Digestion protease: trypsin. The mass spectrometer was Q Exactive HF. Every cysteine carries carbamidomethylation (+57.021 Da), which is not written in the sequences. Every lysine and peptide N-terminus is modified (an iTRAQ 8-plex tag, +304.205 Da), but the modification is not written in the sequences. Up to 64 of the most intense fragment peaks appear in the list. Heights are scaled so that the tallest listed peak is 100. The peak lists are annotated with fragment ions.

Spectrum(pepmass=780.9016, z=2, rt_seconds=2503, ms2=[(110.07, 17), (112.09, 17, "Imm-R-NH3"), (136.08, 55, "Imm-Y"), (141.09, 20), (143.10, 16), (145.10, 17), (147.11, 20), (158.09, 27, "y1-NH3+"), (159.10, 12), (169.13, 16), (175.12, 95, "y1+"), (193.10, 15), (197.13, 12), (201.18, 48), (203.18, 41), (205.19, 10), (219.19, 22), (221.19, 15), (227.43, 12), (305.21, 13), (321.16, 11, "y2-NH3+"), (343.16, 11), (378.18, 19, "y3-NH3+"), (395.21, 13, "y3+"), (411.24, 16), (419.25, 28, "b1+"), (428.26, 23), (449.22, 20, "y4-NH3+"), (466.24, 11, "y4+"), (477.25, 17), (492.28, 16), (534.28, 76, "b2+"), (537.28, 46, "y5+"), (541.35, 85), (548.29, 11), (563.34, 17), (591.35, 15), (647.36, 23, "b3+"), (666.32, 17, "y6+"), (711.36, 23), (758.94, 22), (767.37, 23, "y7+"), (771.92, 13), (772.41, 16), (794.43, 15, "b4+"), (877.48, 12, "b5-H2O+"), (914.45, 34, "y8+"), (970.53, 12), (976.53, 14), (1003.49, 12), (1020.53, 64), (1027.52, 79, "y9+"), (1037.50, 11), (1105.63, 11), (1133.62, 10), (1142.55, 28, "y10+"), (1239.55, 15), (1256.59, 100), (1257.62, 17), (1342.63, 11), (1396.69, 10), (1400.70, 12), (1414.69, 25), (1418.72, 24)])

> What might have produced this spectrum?
NN[Deamidated]LFTEAAGYR (prob. 0.99)